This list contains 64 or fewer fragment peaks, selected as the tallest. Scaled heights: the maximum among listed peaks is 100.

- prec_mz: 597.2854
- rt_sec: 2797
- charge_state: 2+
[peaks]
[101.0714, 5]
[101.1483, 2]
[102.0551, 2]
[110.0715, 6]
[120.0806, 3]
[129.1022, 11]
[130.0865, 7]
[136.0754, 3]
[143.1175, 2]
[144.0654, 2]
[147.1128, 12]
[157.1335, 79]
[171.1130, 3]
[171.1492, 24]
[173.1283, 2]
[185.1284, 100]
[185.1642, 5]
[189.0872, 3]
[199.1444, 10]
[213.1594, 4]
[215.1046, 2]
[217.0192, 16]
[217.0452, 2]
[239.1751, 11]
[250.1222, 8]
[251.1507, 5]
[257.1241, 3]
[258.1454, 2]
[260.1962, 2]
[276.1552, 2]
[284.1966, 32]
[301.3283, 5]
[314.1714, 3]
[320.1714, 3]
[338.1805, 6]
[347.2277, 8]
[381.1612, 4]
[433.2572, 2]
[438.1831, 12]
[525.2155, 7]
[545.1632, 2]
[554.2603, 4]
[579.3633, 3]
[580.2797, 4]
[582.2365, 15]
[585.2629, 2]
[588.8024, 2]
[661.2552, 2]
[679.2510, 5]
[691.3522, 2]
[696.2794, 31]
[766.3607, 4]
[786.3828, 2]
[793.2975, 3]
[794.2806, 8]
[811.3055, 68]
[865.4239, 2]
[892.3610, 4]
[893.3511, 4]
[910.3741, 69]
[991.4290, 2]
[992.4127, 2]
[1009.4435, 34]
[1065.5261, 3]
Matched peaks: {"811.3055": "y6", "910.3741": "y7 +V", "1009.4435": "y8 +V", "185.1284": "b2 +LA", "284.1966": "b3 +V", "793.2975": "y6-18", "794.2806": "y6-17", "892.3610": "y7-18", "893.3511": "y7-17", "991.4290": "y8-18", "992.4127": "y8-17", "157.1335": "a2", "143.1175": "internal-AV-28", "171.1130": "internal-AV", "171.1492": "internal-VV-28", "199.1444": "internal-VV", "101.0714": "imm. Q", "102.0551": "imm. E"}
Likeliest peptide: LAVVEM(+15.99)QCER (0.90)
Modifications: oxidation on M6
Chemical formula: C48H84N14O17S2
Calculated mass: 1192.5580 Da
Bonds covered: 3 of 9
From protein: HECT domain E3 ubiquitin protein ligase 4 (Hectd4, E9Q2E4)
Position in protein: 2328-2337
Observed mass: 1192.556 Da
Order taken from the database: L1-A2, E5-R10

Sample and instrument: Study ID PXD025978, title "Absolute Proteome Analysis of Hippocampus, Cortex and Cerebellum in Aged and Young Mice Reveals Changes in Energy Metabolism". The analysed material came from Mus musculus. Sample details: strain: C57BL/10J; extract: SDS lysate, MED FASP LysC and trypsin digest. Proteins were proteolysed with trypsin. MS/MS on Q Exactive HF, fragmentation by HCD.